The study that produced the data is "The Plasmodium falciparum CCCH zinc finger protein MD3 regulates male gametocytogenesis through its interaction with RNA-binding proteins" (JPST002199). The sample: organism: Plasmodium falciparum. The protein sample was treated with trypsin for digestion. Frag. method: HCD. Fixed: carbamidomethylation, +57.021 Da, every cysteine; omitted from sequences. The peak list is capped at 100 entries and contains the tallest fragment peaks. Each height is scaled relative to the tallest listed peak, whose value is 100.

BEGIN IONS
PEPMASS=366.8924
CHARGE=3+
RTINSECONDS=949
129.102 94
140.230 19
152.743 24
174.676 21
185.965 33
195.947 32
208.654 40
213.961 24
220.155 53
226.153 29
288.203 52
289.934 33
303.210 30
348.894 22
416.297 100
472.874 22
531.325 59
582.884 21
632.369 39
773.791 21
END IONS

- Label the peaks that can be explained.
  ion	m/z
y1-H2O	129.102
y3(2+)	208.654
b2	226.153
y2	303.210
y3	416.297
y4	531.325
y5	632.369

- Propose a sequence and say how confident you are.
  PKQITDIRK (99%)

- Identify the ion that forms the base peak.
  The peak at m/z 416.297 belongs to y3, i.e. the last 3 residues (IRK), charge 1+.

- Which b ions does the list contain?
  b2.

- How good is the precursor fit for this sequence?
  Theoretical m/z 366.8925; mass error -0.3 ppm.